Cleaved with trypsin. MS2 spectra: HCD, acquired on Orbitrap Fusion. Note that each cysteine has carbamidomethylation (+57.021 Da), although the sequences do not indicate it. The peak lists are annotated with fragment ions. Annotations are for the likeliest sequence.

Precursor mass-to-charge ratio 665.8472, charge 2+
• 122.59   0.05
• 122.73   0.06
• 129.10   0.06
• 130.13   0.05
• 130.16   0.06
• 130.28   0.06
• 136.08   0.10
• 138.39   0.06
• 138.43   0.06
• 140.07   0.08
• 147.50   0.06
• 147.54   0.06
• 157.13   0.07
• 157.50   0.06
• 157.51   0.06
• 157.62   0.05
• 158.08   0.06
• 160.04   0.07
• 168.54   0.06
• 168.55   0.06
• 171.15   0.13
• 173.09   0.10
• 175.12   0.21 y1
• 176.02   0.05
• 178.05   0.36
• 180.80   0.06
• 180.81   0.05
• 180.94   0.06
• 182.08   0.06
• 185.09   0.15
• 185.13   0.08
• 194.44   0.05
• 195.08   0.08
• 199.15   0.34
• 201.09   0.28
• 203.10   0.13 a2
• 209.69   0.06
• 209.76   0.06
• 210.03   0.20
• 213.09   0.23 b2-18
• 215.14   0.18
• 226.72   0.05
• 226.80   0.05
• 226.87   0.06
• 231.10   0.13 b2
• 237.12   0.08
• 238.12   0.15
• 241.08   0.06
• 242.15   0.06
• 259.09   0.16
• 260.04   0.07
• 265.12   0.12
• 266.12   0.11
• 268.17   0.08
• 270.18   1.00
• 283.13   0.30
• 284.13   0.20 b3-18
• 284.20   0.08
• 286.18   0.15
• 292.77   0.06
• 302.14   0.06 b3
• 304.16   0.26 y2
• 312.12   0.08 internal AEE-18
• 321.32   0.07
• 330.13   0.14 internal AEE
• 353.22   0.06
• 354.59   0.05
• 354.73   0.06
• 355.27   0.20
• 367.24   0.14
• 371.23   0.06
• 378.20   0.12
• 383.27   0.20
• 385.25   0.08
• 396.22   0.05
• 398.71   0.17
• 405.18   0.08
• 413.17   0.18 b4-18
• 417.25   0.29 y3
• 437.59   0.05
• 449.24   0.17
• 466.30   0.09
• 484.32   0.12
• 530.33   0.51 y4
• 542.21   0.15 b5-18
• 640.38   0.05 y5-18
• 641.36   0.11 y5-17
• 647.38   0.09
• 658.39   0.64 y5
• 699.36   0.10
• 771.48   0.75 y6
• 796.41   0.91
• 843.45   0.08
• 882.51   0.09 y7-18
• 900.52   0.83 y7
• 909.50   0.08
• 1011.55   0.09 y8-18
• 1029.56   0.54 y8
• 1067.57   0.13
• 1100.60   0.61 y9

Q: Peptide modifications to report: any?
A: No modifications to list.

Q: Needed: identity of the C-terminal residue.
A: Arginine, written R.

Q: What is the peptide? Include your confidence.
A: ETAEELQLLER - very strong, 99%

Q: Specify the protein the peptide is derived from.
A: Arsenite methyltransferase (kustc0972, Q1PWV4, Kuenenia stuttgartiensis), residues 132 to 142 (shared; other genes: 1).